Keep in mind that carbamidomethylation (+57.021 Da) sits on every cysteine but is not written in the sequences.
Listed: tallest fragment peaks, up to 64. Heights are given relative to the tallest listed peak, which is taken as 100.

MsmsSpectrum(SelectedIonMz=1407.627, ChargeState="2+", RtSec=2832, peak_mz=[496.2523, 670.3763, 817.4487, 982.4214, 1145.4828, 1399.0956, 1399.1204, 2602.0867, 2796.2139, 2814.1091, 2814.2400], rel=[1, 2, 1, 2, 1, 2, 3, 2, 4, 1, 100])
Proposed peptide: LVTENIFSQEYTEDYGDNAESYAR
Conf.: probable
Competing matches: none in contention
PTMs: none; Elemental formula: C122H176N30O47; Calculated mass: 2813.2304 Da; Order taken from the database: L1-V2, T3-I6, S8-D14, G16-E20, S21-R24
Labelled peaks: 496.2523: y4; 982.4214: y9; 1145.4828: y10; 2602.0867: y22; 670.3763: b6; 817.4487: b7; 1399.1204: parent-NH3++; 2814.2400: parent

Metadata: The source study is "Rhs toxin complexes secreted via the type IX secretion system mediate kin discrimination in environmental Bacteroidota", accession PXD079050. The origin of the sample is Chryseobacterium nematophagum. Recorded for this sample: material: culture supernatant (secreted proteins); genotype: wild type; time: overnight culture; extract: TCA precipitation. The digesting enzyme was trypsin. Instrument used: timsTOF HT.